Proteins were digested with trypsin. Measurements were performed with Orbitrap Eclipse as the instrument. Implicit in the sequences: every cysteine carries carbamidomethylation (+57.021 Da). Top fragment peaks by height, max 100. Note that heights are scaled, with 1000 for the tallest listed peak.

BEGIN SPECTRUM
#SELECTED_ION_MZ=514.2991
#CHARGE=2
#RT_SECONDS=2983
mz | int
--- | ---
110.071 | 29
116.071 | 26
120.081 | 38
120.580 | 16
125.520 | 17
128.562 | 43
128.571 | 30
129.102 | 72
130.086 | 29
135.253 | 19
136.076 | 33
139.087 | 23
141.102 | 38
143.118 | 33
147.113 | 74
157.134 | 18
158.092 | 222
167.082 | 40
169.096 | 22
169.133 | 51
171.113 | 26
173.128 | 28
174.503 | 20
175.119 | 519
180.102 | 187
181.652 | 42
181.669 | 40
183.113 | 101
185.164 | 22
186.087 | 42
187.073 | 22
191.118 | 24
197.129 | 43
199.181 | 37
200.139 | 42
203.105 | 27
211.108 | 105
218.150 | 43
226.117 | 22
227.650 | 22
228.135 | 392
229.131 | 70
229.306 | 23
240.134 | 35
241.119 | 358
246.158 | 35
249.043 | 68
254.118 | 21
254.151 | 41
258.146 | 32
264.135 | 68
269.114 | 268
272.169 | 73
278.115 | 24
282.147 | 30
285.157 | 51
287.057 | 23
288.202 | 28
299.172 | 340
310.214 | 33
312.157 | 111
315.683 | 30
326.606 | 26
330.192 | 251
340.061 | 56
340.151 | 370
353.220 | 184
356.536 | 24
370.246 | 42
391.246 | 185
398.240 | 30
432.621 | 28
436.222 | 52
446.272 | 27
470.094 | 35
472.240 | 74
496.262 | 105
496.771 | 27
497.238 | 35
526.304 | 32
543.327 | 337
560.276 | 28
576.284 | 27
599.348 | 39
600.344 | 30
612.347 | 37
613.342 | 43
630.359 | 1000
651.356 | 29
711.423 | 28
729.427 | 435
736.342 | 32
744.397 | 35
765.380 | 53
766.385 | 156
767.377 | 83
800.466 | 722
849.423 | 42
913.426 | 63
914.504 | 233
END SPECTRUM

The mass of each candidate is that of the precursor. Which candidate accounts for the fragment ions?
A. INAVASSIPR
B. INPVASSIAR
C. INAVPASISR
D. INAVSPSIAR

Result: D, INAVSPSIAR.

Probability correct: 0.99
Marked peaks:
- 143.12: internal-AV-CO
- 158.09: y1-NH3
- 171.11: internal-AV
- 175.12: y1
- 186.09: internal-NA
- 200.14: a2
- 211.11: b2-NH3
- 228.14: b2
- 229.13: y2-NH3
- 240.13: internal-AVS-H2O
- 246.16: y2
- 258.15: internal-AVS
- 272.17: y5²⁺
- 282.15: b3-NH3
- 285.16: internal-NAV
- 299.17: b3
- 315.68: y6²⁺
- 370.25: a4
- 398.24: b4
- 446.27: y4
- 526.30: y5-NH3
- 543.33: y5
- 612.35: y6-H2O
- 630.36: y6
- 711.42: y7-H2O
- 729.43: y7
- 800.47: y8
- 914.50: y9